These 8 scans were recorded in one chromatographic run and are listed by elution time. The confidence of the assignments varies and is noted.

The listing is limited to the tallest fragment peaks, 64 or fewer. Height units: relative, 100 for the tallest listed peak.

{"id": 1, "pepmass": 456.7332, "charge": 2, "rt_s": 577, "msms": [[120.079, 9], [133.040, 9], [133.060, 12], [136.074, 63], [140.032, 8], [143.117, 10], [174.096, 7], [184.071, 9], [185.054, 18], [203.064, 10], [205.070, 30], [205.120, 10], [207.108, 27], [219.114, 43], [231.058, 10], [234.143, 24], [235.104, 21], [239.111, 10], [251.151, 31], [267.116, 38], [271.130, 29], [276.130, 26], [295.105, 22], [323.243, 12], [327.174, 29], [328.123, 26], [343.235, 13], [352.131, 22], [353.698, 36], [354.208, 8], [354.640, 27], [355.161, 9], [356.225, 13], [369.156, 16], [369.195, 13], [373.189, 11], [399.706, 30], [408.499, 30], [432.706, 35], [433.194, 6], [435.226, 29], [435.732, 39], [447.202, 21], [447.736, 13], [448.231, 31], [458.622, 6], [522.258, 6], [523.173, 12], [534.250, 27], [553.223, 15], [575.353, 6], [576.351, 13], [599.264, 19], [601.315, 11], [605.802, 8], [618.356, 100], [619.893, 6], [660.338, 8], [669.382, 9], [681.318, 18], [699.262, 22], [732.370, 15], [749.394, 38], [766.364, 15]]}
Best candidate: YMGK(+43.01)GVSK
Match confidence: 0.80
Runners-up: YMGKGVSK(+43.01) (prob. 0.10)
Positional isomers that this scan does not fully resolve.
Matched peaks for the first candidate:
Y immonium 136.074
y2 234.143
a2 267.116
b3 352.131
y6 618.356
y7-NH3 732.370
y7 749.394

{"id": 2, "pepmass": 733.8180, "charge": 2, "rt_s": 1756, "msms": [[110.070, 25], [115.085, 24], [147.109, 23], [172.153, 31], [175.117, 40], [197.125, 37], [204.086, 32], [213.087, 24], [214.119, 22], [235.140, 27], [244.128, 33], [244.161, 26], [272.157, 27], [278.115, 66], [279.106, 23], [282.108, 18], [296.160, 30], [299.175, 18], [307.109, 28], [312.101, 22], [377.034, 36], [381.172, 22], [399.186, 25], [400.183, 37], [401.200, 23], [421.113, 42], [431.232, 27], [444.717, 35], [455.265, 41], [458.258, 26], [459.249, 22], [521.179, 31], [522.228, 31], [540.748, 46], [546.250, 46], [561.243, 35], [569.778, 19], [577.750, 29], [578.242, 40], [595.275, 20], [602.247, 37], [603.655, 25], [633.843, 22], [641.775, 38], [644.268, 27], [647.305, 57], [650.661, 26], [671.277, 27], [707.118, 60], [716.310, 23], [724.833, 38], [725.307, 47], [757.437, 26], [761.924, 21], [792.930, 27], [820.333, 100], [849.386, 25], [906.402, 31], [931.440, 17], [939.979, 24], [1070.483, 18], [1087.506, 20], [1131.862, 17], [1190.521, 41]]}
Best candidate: DPSVFTPPSTC(+57.02)QM
Match confidence: 0.80
Runners-up: other (prob. 0.20)
Matched peaks:
b2 213.087
y2 278.115
b3-H2O 282.108
TPP internal 296.160
b4-H2O 381.172
b4 399.186
y3-NH3 421.113
y4-H2O 521.179
b5 546.250
b6 647.305
PPSTC(+57.02)Q internal 671.277
precursor-NH3^2 725.307
y7 820.333

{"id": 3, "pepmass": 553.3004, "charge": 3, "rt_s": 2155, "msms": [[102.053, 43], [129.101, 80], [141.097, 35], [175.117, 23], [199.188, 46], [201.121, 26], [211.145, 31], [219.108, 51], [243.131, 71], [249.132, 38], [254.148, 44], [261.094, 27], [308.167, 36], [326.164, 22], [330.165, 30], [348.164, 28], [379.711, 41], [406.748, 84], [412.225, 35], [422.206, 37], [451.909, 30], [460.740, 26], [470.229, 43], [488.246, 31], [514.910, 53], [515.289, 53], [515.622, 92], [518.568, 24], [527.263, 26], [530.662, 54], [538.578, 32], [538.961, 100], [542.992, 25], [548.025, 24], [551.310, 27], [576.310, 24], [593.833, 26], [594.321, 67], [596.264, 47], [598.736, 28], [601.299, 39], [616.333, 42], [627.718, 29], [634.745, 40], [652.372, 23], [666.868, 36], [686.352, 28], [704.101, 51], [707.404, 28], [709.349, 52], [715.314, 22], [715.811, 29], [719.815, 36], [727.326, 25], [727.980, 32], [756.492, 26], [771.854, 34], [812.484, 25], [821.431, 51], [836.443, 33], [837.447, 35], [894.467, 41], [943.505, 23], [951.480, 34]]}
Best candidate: APNTPDILEIEFKK(+43.01)
Match confidence: 0.20
Runners-up: APNTPDILEIEFK(+43.01)K (prob. 0.20); other (prob. 0.60)
Positional isomers that this scan does not fully resolve.
Matched peaks for the first candidate:
y4-H2O 576.310
y4 594.321
b6 596.264
y5 707.404
b7 709.349
y6 836.443
y6 iso1 837.447
b9 951.480

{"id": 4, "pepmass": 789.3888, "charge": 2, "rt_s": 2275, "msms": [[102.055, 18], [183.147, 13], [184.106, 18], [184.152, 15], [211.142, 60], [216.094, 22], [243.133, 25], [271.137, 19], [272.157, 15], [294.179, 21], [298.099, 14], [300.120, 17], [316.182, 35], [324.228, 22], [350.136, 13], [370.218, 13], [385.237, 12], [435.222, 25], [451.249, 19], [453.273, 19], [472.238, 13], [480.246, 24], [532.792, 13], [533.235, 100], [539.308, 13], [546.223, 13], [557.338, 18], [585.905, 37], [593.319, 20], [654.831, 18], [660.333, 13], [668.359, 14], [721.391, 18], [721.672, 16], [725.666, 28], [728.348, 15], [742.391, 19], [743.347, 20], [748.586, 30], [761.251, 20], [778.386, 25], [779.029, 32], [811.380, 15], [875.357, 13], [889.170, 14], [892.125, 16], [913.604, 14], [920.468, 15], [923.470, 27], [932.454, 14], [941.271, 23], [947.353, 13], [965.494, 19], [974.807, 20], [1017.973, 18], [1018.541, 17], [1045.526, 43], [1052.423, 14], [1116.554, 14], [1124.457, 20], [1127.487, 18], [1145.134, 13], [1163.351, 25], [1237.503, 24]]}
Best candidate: PLIQGEYMIPC(+57.02)EK
Match confidence: 0.30
Runners-up: other (prob. 0.70)
Matched peaks:
E immonium 102.055
a2 183.147
b2 211.142
b3 324.228
y4 533.235
b8 932.454
b9 1045.526
y8-NH3 1052.423
y10-NH3 1237.503

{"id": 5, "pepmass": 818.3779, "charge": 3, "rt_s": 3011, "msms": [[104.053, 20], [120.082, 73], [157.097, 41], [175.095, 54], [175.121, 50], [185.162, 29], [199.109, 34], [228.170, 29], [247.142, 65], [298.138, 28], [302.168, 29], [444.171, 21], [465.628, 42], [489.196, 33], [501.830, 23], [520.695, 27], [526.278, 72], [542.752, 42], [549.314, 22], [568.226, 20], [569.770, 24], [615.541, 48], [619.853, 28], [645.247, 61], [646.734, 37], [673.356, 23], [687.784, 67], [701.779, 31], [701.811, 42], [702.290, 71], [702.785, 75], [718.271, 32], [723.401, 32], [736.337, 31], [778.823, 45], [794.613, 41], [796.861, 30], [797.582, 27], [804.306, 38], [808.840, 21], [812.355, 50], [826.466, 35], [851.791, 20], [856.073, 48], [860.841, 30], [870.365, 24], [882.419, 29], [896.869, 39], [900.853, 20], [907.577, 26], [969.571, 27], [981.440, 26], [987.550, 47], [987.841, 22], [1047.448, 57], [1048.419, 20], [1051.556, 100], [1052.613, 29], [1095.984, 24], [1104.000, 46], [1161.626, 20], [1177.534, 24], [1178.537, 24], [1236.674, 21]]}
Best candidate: VFIMDNC(+57.02)EELIPEYLNFIR, carrying a calcium ion in place of two protons (+37.947 Da) at an undetermined site
Match confidence: 0.40
Runners-up: other (prob. 0.60)
Matched peaks:
M immonium 104.053
F immonium 120.082
y1 175.121
b2 247.142
y8^2 526.278
y4 549.314
y17^3 736.337
y16^2 1047.448
y8 1051.556
y17^2 1104.000
y18^2 1177.534

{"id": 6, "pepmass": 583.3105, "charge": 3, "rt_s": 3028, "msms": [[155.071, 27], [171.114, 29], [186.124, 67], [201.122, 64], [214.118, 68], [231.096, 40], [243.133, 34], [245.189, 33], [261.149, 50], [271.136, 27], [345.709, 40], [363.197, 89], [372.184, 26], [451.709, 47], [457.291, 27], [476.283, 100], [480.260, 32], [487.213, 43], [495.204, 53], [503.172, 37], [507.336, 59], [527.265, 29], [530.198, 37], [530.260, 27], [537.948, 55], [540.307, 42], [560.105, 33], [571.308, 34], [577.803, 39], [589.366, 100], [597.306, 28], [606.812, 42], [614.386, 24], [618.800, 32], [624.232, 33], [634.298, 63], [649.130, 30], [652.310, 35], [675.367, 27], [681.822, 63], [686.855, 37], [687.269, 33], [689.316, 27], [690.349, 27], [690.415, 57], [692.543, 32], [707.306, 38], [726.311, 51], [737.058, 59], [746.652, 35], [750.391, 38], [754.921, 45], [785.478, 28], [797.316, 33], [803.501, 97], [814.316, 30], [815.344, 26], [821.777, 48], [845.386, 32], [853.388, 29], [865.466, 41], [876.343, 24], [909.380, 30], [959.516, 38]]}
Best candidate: (+43.01)-GLGTDEESILTLLTSR
Match confidence: 0.85
Runners-up: other (prob. 0.15)
Matched peaks:
a2 186.124
b2 214.118
b3 271.136
y6^2 345.709
y3 363.197
b4 372.184
y4 476.283
b5 487.213
y5 589.366
y6 690.415
y7-H2O 785.478
y7 803.501
b8-H2O 814.316

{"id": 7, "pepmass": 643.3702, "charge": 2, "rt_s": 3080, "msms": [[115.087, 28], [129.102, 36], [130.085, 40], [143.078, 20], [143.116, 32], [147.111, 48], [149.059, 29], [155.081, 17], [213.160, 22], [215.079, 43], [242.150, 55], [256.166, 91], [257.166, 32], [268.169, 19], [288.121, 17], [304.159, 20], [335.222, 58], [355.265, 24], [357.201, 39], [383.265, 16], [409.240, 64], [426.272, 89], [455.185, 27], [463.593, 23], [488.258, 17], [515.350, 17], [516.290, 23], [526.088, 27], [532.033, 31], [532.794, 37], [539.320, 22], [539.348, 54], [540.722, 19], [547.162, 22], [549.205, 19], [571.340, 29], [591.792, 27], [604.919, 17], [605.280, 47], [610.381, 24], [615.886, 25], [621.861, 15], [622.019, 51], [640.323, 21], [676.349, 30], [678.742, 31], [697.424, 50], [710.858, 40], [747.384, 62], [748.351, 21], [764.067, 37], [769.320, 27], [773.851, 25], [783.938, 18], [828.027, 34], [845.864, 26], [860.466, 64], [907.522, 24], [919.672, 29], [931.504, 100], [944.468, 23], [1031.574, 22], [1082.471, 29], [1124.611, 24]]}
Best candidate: (+43.01)-VLVALASEELAK
Match confidence: 0.85
Runners-up: other (prob. 0.15)
Matched peaks:
a1 115.087
y1-H2O 129.102
y1-NH3 130.085
b1 143.078
y1 147.111
b2 256.166
b4 426.272
b5 539.348
b6 610.381
y6 676.349
b7 697.424
y7 747.384
y8 860.466
y9 931.504

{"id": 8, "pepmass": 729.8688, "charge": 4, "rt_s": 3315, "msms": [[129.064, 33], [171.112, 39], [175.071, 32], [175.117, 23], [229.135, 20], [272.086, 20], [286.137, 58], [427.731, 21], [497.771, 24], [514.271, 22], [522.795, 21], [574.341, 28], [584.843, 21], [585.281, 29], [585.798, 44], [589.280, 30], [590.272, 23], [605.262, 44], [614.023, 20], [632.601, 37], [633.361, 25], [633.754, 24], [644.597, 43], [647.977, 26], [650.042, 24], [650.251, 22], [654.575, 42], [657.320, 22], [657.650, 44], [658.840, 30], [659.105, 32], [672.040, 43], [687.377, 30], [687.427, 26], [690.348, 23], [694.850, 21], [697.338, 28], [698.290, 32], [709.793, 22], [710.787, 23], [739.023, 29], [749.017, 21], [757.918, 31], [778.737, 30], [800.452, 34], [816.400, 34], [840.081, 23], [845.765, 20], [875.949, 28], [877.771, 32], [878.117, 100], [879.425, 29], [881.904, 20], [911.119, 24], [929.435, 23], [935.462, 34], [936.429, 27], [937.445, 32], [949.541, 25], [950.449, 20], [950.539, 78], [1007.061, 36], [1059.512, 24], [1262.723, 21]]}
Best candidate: LGDPAEYAHLVQAIIENPFLNGEVIR with a calcium ion in place of two protons (+37.947 Da) (unlocalised)
Match confidence: 0.40
Runners-up: other (prob. 0.60)
Matched peaks:
b2 171.112
y1 175.117
b3 286.137
y9^2 522.795
y6 687.377
y20^3 778.737
y7 800.452
y15^2 875.949
y23^3 877.771
b9-H2O 936.429

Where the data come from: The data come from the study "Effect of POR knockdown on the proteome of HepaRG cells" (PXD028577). Sampled organism(s): Homo sapiens. Proteomic effects of CRISPR/Cas9-mediated POR knockdown in the human hepatic cell line HepaRG were studied. Two independent POR knockdown lines were compared with a vector control line using label-free LC-MS/MS, with three biological replicates each. The sample: strain: HepaRG; material: differentiated HepaRG cells. The protease used was trypsin. Run on 6550 iFunnel Q-TOF LC/MS.